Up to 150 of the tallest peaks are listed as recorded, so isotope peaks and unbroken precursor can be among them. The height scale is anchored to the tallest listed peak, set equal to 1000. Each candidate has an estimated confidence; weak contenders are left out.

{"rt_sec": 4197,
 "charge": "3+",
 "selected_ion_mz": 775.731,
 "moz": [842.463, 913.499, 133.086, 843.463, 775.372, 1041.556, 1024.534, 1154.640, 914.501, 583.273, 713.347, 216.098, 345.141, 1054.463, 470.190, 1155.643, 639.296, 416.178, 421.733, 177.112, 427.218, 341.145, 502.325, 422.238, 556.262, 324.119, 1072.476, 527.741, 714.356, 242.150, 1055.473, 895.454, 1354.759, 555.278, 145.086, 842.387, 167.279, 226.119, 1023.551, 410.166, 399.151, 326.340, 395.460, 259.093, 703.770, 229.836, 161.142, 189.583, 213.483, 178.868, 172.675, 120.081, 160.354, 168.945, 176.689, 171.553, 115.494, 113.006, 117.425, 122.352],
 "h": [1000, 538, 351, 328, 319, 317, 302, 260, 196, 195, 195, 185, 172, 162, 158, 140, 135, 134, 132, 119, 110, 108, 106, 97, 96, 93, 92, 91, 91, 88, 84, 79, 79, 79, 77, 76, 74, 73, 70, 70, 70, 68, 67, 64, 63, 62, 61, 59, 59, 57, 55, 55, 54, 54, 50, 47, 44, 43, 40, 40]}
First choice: TNEAPTVEETVLQAPQDEIIK
Posterior probability: 0.99
Mods: none; Formula: C100H165N25O38; Backbone bonds with an ion: 12 of 20; Measured neutral mass: 2324.171 Da; Stretches of unproven order: T1-N2, P5-V7, P15-D17, E18-K21
Identified fragments: 502.325 (y4); 842.463 (y7); 421.733 (y7^2); 913.499 (y8); 1041.556 (y9); 1154.640 (y10); 1354.759 (y12); 216.098 (b2); 345.141 (b3); 416.178 (b4); 713.347 (b7); 842.387 (b8); 1072.476 (b10); 1023.551 (y9-H2O); 1024.534 (y9-NH3); 399.151 (b4-NH3); 1054.463 (b10-H2O); 226.119 (int. PQ); 242.150 (int. LQ); 259.093 (int. EE); 341.145 (int. PQD); 427.218 (int. PTVE); 470.190 (int. PQDE); 556.262 (int. PTVEE); 583.273 (int. PQDEI); 422.238 (y7^2 iso1); 714.356 (b7 iso1); 843.463 (y7 iso1); 914.501 (y8 iso1); 1055.473 (b10-H2O iso1); 1155.643 (y10 iso1)

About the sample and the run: The sample was sourced from Streptococcus pneumoniae. Cells grown 18 h on Columbia blood agar, washed in PBS, immobilised in LPI flow cells, surface-shaved with trypsin 20 min, overnight digestion, desalted; nanoLC C18, 90 min gradient, Orbitrap DDA HCD, label-free quantification. Cleavage enzyme: trypsin.